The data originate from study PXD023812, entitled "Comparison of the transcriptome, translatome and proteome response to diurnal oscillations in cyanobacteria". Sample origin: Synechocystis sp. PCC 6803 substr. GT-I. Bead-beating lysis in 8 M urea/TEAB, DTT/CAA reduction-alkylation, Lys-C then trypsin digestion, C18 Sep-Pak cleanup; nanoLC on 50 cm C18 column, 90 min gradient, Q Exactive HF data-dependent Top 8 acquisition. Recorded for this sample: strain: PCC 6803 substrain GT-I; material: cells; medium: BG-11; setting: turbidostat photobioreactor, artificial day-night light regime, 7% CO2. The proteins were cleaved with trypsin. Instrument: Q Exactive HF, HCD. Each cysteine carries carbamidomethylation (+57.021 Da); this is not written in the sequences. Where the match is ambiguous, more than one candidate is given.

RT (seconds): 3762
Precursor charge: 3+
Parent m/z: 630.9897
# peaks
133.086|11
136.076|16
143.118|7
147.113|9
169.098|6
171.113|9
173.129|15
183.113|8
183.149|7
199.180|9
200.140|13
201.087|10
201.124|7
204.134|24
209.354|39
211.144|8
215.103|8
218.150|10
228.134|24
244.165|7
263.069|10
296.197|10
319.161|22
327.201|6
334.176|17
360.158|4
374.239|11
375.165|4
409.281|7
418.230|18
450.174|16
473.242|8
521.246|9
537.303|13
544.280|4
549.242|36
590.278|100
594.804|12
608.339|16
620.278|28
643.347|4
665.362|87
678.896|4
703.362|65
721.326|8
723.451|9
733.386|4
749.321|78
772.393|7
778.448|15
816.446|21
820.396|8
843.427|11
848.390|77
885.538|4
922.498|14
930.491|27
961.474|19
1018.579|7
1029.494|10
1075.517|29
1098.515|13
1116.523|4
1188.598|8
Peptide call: (-17.03)-QSHNVAEVLNLIGDVDGK - secure
Modified residues: cyclisation to pyroglutamate on the N-terminus
Chemical formula: C81H131N23O29
Monoisotopic mass: 1889.9483 Da
Precursor error: -0.5 ppm
Intensity explained: 61%
Bonds covered: 13 of 17
Measured neutral mass: 1889.947 Da
Peaks accounted for: {"147.11": "y1", "204.13": "y2", "319.16": "y3", "418.23": "y4", "590.28": "y6", "703.36": "y7", "816.45": "y8", "930.49": "y9", "450.17": "b4", "549.24": "b5", "620.28": "b6", "749.32": "b7", "375.17": "b7²⁺", "848.39": "b8", "961.47": "b9", "1075.52": "b10", "1188.60": "b11", "594.80": "b11²⁺", "521.25": "a5", "721.33": "a7", "820.40": "a8", "143.12": "int. VA-CO", "171.11": "int. VA", "200.14": "int. LN-CO", "201.09": "int. AE", "215.10": "int. DV", "228.13": "int. LN", "327.20": "int. VLN"}